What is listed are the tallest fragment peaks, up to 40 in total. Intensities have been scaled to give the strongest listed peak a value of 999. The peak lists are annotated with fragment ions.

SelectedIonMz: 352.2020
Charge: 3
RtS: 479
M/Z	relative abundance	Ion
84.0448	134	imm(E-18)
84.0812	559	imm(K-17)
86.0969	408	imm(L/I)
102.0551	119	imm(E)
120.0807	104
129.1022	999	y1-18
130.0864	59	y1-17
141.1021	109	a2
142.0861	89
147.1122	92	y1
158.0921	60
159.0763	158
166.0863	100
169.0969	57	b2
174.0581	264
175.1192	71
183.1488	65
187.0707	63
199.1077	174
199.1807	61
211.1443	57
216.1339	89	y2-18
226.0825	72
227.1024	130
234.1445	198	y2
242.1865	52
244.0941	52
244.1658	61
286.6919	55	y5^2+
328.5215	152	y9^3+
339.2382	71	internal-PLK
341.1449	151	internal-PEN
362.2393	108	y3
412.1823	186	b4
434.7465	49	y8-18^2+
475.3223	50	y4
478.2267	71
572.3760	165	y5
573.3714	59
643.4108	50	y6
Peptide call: APENAPLKSK (0.99)
Formula: C46H79N13O15; Theoretical neutral mass: 1053.5819 Da; Error: +2.2 ppm; Bonds covered: 8 of 9; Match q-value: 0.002; Protein: Cofilin-1 (Cfl1, P18760); Location: 105-114; Order not fixed by the main ion series: E3-N4

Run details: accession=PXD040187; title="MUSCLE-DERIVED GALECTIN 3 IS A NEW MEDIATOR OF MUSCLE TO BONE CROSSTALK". The sample comes from Mus musculus. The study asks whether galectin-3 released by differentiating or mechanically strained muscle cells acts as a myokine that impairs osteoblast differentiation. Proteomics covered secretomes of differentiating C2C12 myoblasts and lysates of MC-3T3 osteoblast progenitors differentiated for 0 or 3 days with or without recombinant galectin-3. Proteolysis: trypsin. Data were collected on Q Exactive.